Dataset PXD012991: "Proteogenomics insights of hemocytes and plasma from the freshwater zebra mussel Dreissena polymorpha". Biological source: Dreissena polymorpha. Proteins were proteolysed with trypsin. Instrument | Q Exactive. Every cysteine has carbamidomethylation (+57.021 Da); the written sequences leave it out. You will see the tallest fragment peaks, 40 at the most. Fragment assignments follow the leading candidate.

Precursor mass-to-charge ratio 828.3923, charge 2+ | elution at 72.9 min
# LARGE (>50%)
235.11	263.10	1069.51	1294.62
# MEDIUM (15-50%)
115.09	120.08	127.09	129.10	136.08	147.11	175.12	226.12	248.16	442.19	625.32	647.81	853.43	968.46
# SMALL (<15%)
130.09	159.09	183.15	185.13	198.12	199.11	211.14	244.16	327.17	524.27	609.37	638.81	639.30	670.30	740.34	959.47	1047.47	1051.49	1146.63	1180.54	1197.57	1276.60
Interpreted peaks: immonium F at 120.08, y1-H2O at 129.10, y1-NH3 at 130.09, y1 at 147.11, int. PQ-CO at 198.12, int. PQ at 226.12, a2 at 235.11, y2 at 248.16, b2 at 263.10, int. PQT at 327.17, int. PQTD at 442.19, y4 at 524.27, y5 at 625.32, y11-H2O²⁺ at 638.81, y11-NH3²⁺ at 639.30, y11²⁺ at 647.81, int. PQTDLD at 670.30, y6 at 740.34, y7 at 853.43, y8 at 968.46, y9-H2O at 1051.49, y9 at 1069.51, y10-NH3 at 1180.54, y10 at 1197.57, y11-H2O at 1276.60, y11 at 1294.62
Sequence: DFVPQTDLDTFETK, 99%
Mods: none
Calculated monoisotopic mass: 1654.7726 Da
Error: -1.6 ppm
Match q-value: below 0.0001
Protein match: Protein kinase domain-containing protein (DPMN_067471, A0A9D4BTK8)
Neutral mass: 1654.770 Da
Residues whose order the peaks leave open: D1-F2, F11-E12